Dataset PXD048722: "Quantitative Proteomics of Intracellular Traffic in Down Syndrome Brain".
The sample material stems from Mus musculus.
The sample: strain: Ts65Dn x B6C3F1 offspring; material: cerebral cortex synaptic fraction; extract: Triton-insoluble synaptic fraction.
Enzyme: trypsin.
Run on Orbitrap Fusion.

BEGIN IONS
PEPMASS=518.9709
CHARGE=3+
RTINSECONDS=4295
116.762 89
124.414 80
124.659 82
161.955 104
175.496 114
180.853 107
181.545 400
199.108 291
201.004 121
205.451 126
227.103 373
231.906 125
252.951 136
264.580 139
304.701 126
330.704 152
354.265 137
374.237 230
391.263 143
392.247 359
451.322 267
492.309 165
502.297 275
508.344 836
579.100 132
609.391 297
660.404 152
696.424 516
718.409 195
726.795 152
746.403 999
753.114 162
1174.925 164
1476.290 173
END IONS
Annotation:
  451.322 y1
  508.344 y2
  609.391 y3
  696.424 y4
  392.247 b1
  746.403 b4
  502.297 b2-H2O
  492.309 a2
  718.409 a4
  199.108 int PE-CO
  227.103 int PE
Top candidate: (+304.21)-SQPELSTGK(+304.21) 99%
Modifications: a TMTpro tag on the N-terminus and a TMTpro tag on K9
Molecular formula: C55[13C]14H117N13[15N]4O22
Intensity explained: 58%
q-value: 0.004
From protein: PEX5-related protein (Pex5l, Q8C437)
Taxon: Mus musculus
Precursor neutral mass: 1553.891 Da
Order not shown by the fragments: Q2-E4